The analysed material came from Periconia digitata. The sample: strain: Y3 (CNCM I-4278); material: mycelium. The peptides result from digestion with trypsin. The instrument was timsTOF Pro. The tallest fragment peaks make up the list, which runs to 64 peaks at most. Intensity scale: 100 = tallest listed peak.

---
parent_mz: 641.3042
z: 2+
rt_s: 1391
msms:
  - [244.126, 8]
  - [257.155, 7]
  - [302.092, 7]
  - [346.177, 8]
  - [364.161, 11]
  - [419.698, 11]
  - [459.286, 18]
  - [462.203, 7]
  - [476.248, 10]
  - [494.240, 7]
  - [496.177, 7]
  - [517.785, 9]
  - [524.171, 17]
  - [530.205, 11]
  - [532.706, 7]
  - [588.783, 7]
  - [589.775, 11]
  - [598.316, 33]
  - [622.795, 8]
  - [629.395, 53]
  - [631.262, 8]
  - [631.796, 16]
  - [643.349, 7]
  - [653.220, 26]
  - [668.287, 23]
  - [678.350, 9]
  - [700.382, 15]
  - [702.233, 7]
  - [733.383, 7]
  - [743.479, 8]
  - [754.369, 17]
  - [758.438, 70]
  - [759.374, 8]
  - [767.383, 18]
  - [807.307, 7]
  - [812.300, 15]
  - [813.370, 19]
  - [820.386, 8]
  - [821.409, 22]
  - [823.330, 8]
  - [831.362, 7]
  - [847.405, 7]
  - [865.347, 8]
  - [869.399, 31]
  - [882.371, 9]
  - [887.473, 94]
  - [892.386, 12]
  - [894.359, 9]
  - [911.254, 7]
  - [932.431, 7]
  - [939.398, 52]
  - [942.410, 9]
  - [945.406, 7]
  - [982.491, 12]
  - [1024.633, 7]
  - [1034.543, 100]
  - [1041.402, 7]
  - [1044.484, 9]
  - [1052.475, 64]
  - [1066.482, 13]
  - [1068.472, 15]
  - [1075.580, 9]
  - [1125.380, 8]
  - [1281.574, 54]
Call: SC(+57.02)FEEGLAIQK (high)
Molecular formula: C55H88N14O19S
Monoisotopic mass: 1280.6071 Da
Explained intensity: 36%
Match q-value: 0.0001
Protein match: Uncharacterized protein (PDIGIT_LOCUS6499, A0A9W4UCF8)
Residues: 69-79
Precursor neutral mass: 1280.594 Da
Fragment assignments: 459.29 y4, 517.79 y9^2+, 524.17 b4, 588.78 y10-18^2+, 629.40 y6, 653.22 b5, 758.44 y7, 823.33 b7, 887.47 y8, 894.36 b8, 1034.54 y9